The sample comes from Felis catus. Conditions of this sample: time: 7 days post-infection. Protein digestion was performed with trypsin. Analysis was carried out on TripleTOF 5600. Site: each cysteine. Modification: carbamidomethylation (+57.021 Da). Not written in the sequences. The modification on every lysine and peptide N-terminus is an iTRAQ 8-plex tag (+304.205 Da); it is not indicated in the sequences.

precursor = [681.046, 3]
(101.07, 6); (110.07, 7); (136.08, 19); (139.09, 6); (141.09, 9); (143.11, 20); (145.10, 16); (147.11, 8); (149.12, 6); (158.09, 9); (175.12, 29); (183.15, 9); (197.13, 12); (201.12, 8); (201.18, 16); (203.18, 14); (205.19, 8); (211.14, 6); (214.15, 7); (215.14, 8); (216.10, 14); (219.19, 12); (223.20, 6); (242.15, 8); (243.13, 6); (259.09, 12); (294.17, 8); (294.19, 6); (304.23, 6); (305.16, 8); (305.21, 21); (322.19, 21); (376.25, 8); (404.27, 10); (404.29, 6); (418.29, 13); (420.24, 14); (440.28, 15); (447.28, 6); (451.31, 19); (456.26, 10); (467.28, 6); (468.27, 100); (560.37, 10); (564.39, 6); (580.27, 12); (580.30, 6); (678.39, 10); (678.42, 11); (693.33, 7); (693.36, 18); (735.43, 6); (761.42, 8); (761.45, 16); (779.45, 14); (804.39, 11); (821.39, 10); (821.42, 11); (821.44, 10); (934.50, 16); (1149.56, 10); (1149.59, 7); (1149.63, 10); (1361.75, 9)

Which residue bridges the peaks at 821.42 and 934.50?
Taking the difference yields 113.08, in agreement with leucine or isoleucine (L/I), residue mass 113.08.

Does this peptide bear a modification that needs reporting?
No, there is none to report.

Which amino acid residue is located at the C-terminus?
R (arginine).

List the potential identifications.
YPLTISQLQIEEFR (0.99)

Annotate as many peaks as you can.
101.07,Imm-Q
136.08,Imm-Y
158.09,y1-NH3
175.12,y1
197.13,int LT-H2O
201.12,int IS
211.14,int PL
214.15,int QL-CO
215.14,int LT
216.10,int SQ
242.15,int QL
259.09,int EE
305.16,y2-NH3
305.21,cleaved tag
322.19,y2
440.28,a1
468.27,b1
580.27,y4
678.42,b3
693.36,y5
761.45,b4-H2O
779.45,b4
804.39,y6-NH3
821.42,y6
934.50,y7
1149.59,y9

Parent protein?
Alpha-carbonic anhydrase domain-containing protein (PISD, A0ABI7WBT4), residues 344 to 357.